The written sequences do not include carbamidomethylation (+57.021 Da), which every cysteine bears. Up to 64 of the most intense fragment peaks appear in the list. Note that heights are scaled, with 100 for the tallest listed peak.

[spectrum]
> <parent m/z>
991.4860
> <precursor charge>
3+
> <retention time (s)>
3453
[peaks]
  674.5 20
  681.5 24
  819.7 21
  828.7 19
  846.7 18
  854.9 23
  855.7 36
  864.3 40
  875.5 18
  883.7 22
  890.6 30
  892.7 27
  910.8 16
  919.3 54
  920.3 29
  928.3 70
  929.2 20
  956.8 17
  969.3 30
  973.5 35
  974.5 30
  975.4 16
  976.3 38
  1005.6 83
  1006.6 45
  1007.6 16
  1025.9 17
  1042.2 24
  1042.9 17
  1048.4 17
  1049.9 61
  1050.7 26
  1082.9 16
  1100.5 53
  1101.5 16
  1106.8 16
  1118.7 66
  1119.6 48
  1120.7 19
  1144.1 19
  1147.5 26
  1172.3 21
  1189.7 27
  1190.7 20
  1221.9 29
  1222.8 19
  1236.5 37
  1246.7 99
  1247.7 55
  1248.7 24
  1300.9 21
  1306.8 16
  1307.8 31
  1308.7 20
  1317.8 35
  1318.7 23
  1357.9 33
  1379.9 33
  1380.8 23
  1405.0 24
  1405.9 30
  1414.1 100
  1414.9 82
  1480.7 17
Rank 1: TLNSDGWTPLHQAAYAGAIDCVEELIK
Estimated confidence: almost certain
Mods: only the fixed ones | Molecular formula: C131H202N34O43S | Monoisotopic mass: 2971.4386 Da | Explained intensity: 55% | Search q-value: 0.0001 | Protein match: Uncharacterized protein (CHLRE_02g099300v5, A0A2K3E268) | Protein positions: 39-65 | Organism: Chlamydomonas reinhardtii | Order not fixed by the main ion series: T1-L2, N3-D5, G6-W7, P9-A14, C21-E23
Fragment ions:
890.6 y7
1005.6 y8
1118.7 y9
1189.7 y10
1246.7 y11
1317.8 y12
1480.7 y13
1049.9 y19++
1100.5 y20++
1221.9 y22++
1379.9 y25++
875.5 b8
828.7 b15++
864.3 b16++
892.7 b17++
928.3 b18++
1042.2 b20++
1236.5 b23++
1300.9 b24++
1414.1 b26++
819.7 b15-H2O++
883.7 b17-H2O++
1006.6 y8 isotope
1119.6 y9 isotope
1190.7 y10 isotope
1247.7 y11 isotope
1318.7 y12 isotope

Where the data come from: This one is from Chlamydomonas reinhardtii. Protein digestion was performed with trypsin. Fragment ions were generated by CID. MS2 resolution: low (0.5 m/z tolerance).